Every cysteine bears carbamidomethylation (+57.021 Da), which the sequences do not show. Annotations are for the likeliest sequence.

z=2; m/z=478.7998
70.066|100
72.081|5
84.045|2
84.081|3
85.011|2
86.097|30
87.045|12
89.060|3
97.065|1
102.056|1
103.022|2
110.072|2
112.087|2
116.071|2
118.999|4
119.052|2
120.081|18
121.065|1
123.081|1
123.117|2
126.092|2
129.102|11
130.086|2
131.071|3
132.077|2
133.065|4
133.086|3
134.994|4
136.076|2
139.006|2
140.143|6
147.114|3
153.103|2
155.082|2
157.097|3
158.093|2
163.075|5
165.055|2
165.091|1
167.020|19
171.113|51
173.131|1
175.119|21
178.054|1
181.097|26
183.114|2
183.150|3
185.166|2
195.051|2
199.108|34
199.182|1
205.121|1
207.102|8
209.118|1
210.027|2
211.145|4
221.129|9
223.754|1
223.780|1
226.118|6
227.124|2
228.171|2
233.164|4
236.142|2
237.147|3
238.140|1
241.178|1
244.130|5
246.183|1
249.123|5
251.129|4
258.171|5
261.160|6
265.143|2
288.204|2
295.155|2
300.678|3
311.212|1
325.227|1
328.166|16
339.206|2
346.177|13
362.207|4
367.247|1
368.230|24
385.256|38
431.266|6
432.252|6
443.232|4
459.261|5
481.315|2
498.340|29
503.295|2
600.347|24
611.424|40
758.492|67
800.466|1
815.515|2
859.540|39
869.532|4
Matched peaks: {"y1": 175.12, "y2": 288.20, "y3": 385.26, "y4": 498.34, "y5": 611.42, "y6": 758.49, "y7": 859.54, "b2": 199.11, "b3": 346.18, "b4": 459.26, "y1-NH3": 158.09, "y3-H2O": 367.25, "y3-NH3": 368.23, "y4-NH3": 481.32, "b2-H2O": 181.10, "b3-H2O": 328.17, "a2": 171.11, "a4": 431.27, "int IP-CO": 183.15, "int IP": 211.15, "int TF-CO": 221.13, "int FL-CO": 233.16, "int TF": 249.12, "int FL": 261.16, "int TFL": 362.21, "imm(P)": 70.07, "imm(L/I)": 86.10, "imm(R-NH3)": 112.09, "imm(F)": 120.08}
Assignment: PTFLIPLR (very strong, 99%)
Modifications: none | Molecular formula: C47H77N11O10 | Precursor mass error: -0.5 ppm | Explained intensity: 72% | Backbone bonds with an ion: 7 of 7 | Source protein: Efficient mitochondria targeting-associated protein 19 (EMA19, Q12155) | Position in protein: 150-157 | Species: Saccharomyces cerevisiae | Peptide ends: one end was not made by the enzyme

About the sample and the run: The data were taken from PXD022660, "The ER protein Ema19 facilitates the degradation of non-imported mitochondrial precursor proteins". Species in the dataset: Chlamydomonas reinhardtii and Saccharomyces cerevisiae. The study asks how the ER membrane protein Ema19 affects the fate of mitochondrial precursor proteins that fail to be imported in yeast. Sample details: material: cell lysate; medium: full medium with 2% glucose; extract: GFP-Trap co-immunoprecipitation, on-bead tryptic digest. Protease for the digest: trypsin. The instrument in this experiment was Q Exactive HF. Fragments with a clear isotope pattern were recalculated as singly charged ions.